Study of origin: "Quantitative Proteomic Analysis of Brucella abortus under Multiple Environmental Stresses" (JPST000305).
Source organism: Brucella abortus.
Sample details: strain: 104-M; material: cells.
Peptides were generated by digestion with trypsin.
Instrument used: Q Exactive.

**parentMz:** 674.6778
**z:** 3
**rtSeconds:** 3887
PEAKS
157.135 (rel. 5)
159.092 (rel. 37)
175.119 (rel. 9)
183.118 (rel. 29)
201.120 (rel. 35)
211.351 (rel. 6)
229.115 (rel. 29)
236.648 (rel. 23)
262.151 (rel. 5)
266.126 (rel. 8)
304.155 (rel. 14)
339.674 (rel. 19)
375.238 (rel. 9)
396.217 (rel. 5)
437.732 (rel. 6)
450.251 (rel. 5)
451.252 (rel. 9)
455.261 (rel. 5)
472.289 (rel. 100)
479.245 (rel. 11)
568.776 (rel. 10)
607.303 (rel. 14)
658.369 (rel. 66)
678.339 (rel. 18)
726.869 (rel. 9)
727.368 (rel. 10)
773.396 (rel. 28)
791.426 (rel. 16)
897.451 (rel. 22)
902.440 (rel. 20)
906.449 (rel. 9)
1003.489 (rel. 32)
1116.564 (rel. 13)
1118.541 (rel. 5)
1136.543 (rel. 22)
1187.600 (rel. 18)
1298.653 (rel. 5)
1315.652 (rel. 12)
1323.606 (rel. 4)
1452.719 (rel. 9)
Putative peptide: LDPMIHQALTEDWPLSR
P(correct): 0.99
Formula: C90H140N24O27S; Monoisotopic mass: 2021.0040 Da; Intensity explained: 78%; Species: Brucella abortus
What each peak is:
immonium W	159.092
y(1)	175.119
a(2)	201.120
b(2)	229.115
y(4)++	236.648
y(2)	262.151
int(HQ)	266.126
y(3)	375.238
y(4)-NH3	455.261
y(4)	472.289
int(PMIH)	479.245
int(PMIHQ)	607.303
y(5)	658.369
int(PMIHQA)	678.339
y(12)++	726.869
y(12)++ isotope	727.368
y(6)	773.396
y(15)++	897.451
y(7)	902.440
b(8)	906.449
y(8)	1003.489
y(9)	1116.564
y(10)	1187.600
y(11)-NH3	1298.653
y(11)	1315.652
y(12)	1452.719